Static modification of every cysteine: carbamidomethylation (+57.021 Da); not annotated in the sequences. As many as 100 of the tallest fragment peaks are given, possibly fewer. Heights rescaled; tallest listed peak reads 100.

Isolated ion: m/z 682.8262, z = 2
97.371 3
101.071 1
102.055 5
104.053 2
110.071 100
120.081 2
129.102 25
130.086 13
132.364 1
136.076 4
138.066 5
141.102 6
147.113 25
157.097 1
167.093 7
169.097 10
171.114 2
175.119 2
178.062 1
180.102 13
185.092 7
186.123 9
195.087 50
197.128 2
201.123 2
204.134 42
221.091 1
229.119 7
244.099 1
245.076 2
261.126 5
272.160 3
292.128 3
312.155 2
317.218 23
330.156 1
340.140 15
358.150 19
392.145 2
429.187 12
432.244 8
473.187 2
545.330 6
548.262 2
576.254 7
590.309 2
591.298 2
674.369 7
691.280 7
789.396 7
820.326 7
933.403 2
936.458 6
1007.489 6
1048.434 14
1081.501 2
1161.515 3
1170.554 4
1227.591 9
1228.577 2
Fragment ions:
147.11 → y1
204.13 → y2
317.22 → y3
432.24 → y4
545.33 → y5
674.37 → y6
789.40 → y7
936.46 → y8
1007.49 → y9
1170.55 → y10
1227.59 → y11
195.09 → b2
358.15 → b3
429.19 → b4
576.25 → b5
691.28 → b6
820.33 → b7
933.40 → b8
1048.43 → b9
1161.52 → b10
129.10 → y1-H2O
130.09 → y1-NH3
186.12 → y2-H2O
340.14 → b3-H2O
167.09 → a2
330.16 → a3
548.26 → a5
171.11 → int(LG)
201.12 → int(LD-CO)
221.09 → int(GY)
229.12 → int(LD)
245.08 → int(N[Deamidated]E)
292.13 → int(GYA)
392.15 → int(FN[Deamidated]E)
473.19 → int(N[Deamidated]ELD)
102.06 → imm. E
110.07 → imm. H
120.08 → imm. F
136.08 → imm. Y
Assignment: HGYAFN[Deamidated]ELDLGK, very high
Modifications: deamidation on N6
Chemical formula: C62H89N15O20
Precursor error: -2.2 ppm
Explained intensity: 87%
Backbone bonds with an ion: 11 of 11
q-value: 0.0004
Neutral mass: 1363.638 Da
Order not shown by the fragments: none

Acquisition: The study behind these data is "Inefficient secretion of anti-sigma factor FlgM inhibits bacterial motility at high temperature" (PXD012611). Derived from Escherichia coli. Sample conditions: run type: fraction series; material: cells; pool: peptides of all growth temperatures (37°C and 42°C); extract: high pH reversed-phase peptide fraction. Digest: trypsin. Which instrument? Q Exactive.